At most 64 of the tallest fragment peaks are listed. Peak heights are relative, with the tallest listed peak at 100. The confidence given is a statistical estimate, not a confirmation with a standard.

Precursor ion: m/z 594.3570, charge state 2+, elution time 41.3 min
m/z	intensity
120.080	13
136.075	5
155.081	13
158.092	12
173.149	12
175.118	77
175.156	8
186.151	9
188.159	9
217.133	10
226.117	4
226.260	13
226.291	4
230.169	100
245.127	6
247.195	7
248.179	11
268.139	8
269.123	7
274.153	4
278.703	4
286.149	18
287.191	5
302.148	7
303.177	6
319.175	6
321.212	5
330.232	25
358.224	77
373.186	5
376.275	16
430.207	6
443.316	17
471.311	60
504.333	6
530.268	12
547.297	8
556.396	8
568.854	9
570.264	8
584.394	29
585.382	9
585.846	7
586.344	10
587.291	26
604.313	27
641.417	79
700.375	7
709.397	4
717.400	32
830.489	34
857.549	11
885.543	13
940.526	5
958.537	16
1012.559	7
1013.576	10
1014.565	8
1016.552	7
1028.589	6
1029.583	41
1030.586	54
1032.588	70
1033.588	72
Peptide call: [TMT6plex]-QIIGPFQR 99%
Elemental formula: C52[13C]4H91N14[15N]O13 | Calculated mass: 1186.7025 Da | Share of listed intensity explained: 61% | Cleavages seen: 6 of 7 | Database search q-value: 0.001 | Neutral mass: 1186.699 Da | Stretches of unproven order: P5-F6
Peaks accounted for:
175.118	y1
303.177	y2
547.297	y4
274.153	y4 2+
604.313	y5
717.400	y6
830.489	y7
358.224	b1
471.311	b2
584.394	b3
641.417	b4
885.543	b6
158.092	y1-NH3
286.149	y2-NH3
530.268	y4-NH3
587.291	y5-NH3
700.375	y6-NH3
330.232	a1
443.316	a2
556.396	a3
585.846	p-NH3 2+
155.081	int GP
217.133	int PF-CO
245.127	int PF
302.148	int GPF
373.186	int PFQ
430.207	int GPFQ
120.080	immonium F
230.169	cleaved tag
586.344	p-NH3 2+ isotope

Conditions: Species sampled: Homo sapiens. Conditions of this sample: strain: SaOS-2; material: osteosarcoma cells; tmt mix: MST4 overexpression and empty vector control, three replicates each. The protein sample was treated with trypsin for digestion. Spectra were recorded on Orbitrap Fusion using HCD fragmentation.